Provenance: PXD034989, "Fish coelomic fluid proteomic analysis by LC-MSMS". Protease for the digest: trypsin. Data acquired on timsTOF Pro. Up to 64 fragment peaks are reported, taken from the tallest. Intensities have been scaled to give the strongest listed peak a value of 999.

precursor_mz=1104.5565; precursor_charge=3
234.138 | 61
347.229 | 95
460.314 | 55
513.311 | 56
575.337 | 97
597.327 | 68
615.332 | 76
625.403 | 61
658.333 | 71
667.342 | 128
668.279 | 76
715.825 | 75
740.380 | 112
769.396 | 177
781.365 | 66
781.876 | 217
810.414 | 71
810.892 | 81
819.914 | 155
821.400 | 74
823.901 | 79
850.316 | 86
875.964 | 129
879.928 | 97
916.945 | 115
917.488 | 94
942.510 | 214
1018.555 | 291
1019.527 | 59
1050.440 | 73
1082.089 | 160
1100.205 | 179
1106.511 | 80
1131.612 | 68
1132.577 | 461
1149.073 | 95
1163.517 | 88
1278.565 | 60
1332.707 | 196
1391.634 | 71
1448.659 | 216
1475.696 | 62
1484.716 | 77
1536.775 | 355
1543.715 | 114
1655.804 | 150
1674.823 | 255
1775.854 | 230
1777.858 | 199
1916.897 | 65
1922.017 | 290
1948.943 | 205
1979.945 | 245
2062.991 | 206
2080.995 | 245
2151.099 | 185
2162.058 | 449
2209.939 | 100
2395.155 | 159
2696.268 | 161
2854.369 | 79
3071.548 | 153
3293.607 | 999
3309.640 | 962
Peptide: DKDSDASMSILDIGLLTGFTVNTNDLDLLSK
Assignment confidence: firm, 99%
Calculated mass: 3310.6490 Da
Mass error: -0.4 ppm
Bonds covered: 18 of 30
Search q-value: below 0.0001
Ion assignments:
  347.229 y3
  460.314 y4
  575.337 y5
  658.333 y12-NH3^2+
  715.825 b14-H2O^2+
  740.380 y13^2+
  781.365 b15^2+
  810.414 y15-H2O^2+
  810.892 y15-NH3^2+
  850.316 b8
  875.964 y16^2+
  879.928 b17-NH3^2+
  916.945 b18^2+
  917.488 y8
  1018.555 y9
  1050.440 b10
  1131.612 y21^2+
  1132.577 y10
  1163.517 b11
  1278.565 b12
  1332.707 y12
  1391.634 b13
  1448.659 b14
  1536.775 y14
  1543.715 b15-H2O
  1674.823 b16
  1775.854 b17
  1979.945 b19
  2062.991 b20-H2O
  2080.995 b20
  2162.058 b21-H2O
  2395.155 b23